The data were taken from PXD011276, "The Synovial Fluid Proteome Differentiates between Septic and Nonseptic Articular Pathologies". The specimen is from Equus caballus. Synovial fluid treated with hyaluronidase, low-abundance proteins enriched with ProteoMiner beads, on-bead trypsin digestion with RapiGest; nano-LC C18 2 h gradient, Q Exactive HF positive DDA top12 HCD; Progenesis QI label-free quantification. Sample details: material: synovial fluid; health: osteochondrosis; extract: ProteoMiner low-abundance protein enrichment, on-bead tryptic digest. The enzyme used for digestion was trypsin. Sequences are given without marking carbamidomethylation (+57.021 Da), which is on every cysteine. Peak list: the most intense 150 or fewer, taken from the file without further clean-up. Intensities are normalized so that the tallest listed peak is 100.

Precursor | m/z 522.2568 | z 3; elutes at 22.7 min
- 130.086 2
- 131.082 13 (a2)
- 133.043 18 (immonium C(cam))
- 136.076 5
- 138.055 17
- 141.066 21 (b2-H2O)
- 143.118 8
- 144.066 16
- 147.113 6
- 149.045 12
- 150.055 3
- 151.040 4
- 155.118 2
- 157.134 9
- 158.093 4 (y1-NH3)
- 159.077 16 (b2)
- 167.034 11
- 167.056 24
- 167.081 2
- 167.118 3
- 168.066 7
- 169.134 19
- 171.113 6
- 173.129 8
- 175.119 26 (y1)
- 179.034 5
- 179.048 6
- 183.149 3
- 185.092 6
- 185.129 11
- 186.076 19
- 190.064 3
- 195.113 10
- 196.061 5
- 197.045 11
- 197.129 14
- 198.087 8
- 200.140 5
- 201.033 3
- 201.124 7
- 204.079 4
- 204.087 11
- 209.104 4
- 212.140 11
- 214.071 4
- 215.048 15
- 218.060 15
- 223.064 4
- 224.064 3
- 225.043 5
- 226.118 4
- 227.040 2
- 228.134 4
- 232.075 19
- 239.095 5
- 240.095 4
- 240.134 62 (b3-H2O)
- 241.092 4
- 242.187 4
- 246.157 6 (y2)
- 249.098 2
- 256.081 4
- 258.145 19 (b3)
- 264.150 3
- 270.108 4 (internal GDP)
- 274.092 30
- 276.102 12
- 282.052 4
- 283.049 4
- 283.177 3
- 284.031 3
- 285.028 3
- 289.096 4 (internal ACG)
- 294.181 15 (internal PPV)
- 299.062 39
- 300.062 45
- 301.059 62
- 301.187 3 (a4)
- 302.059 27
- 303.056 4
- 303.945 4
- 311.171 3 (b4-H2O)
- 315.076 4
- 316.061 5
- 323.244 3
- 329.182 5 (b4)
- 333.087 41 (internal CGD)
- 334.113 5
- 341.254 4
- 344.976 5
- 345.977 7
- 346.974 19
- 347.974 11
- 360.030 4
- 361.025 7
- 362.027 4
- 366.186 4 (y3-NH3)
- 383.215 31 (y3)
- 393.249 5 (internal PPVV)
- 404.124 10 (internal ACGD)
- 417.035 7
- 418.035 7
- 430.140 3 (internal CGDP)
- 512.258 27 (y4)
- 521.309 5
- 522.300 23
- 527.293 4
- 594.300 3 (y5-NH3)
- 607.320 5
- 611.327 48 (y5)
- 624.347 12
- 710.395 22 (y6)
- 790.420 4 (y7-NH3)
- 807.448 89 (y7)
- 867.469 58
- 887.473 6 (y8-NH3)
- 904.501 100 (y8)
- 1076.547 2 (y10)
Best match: GTVACGDPPVVEHAR
Posterior probability: 99%
Alternative assignments: none close
Monoisotopic mass: 1563.7464 Da | Precursor mass error: +1.4 ppm | Share of listed intensity explained: 42% | Cleavages seen: 12 of 14 | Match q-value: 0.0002 | Observed mass: 1563.749 Da | Order not fixed by the main ion series: G1-T2, G6-D7